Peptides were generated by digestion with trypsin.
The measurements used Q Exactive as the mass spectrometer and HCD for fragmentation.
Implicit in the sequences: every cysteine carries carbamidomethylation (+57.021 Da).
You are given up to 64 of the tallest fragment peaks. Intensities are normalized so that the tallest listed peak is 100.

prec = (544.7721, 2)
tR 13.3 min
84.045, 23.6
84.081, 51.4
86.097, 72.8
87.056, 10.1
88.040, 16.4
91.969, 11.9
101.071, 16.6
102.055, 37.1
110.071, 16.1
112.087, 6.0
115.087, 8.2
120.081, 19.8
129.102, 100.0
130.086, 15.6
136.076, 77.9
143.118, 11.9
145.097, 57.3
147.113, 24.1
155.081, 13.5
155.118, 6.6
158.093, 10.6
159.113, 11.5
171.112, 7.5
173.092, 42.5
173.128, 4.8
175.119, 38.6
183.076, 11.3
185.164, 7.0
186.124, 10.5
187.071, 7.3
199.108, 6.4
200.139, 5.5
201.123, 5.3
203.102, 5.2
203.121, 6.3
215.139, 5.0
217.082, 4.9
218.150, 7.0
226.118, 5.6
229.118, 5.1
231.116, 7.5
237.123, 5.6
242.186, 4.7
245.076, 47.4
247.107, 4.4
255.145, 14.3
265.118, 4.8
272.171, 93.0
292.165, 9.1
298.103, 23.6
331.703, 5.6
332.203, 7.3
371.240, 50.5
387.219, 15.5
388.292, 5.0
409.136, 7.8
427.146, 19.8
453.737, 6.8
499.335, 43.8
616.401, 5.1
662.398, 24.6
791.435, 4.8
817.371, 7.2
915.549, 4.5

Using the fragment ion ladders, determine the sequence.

Precursor: m/z 544.7721; charge: 2+; neutral mass: 1087.530 Da.

Series: y; read from: C-terminus; start: water plus a proton (19.018):
y1 175.119: +156.101 = R
y2 272.171: +97.052 = P
y3 371.240: +99.069 = V
y4 499.335: +128.095 = K
y5 662.398: +163.063 = Y
y6 791.435: +129.037 = E
Delta mass, final y ion to intact peptide (MH+): 297.10 = a gap that may be C(+57.02) + H (this step gives no order)

b series | from N-terminus | start H+ (1.007):
b? 183.076: +182.069 = an open gap
b? 298.103: +115.027 = D
b? 427.146: +129.043 = E
b? 817.371: +390.225 = an open gap
Remainder from the last b ion to MH+ minus water: 253.16 = a gap that may be P + R (this step gives no order)

That gives [182.069]DEYKVPR; these steps do not settle the rest.

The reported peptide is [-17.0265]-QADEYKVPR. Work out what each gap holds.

The gap of 182.069 is [-17.0265]-QA, calculated 182.069.
The peptide's calculated mass is 1087.530 Da.

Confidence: high
Matched peaks: a1 at 84.045, Imm-K-NH3 at 84.081, Imm-D at 88.040, Imm-Q at 101.071, Imm-E at 102.055, Imm-R-NH3 at 112.087, Imm-Y at 136.076, a2 at 155.081, y1-NH3 at 158.093, y1 at 175.119, b2 at 183.076, int(AD) at 187.071, int(DE-CO) at 217.082, int(DE) at 245.076, y2-NH3 at 255.145, y2 at 272.171, int(YK) at 292.165, b3 at 298.103, y5(2+) at 331.703, y3 at 371.240, y6-H2O(2+) at 387.219, b4-H2O at 409.136, b4 at 427.146, y7(2+) at 453.737, y4 at 499.335, y5 at 662.398, y6 at 791.435, b7 at 817.371